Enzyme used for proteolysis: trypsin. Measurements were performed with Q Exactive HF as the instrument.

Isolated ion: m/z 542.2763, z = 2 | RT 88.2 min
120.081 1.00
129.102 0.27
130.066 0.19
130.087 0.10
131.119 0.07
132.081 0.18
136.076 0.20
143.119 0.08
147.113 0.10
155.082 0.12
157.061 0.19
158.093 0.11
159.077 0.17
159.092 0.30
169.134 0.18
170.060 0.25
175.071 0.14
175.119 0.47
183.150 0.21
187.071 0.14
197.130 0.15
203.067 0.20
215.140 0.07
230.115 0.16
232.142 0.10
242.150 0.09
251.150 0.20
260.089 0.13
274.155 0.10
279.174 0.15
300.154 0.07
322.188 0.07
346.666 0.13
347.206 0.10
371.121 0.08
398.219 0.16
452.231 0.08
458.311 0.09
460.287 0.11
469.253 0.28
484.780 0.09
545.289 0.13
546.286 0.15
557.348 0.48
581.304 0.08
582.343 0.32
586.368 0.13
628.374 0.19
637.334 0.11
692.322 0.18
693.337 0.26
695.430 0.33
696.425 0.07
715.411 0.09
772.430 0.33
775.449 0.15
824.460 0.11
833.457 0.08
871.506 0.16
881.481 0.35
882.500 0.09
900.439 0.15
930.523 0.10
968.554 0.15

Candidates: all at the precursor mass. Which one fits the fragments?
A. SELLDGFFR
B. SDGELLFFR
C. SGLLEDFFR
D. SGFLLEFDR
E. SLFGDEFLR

Best fit: B

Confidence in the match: 0.99
Peak identities: 120.081 (F immonium) | 158.093 (y1-NH3+) | 175.071 (a2+) | 175.119 (y1+) | 203.067 (b2+) | 260.089 (b3+) | 300.154 (int(GEL)) | 322.188 (y2+) | 371.121 (b4-H2O+) | 452.231 (y3-NH3+) | 469.253 (y3+) | 582.343 (y4+) | 695.430 (y5+) | 824.460 (y6+) | 881.481 (y7+)
Further peaks fit a co-eluting peptide: TGAIVDVPVGEQILGR, 3+, precursor 541.97. Ions: 159.077 (b2+) | 230.115 (b3+) | 232.142 (y2+) | 458.311 (y4+) | 586.368 (y5+) | 715.411 (y6+) | 772.430 (y7+) | 871.506 (y8+) | 968.554 (y9+)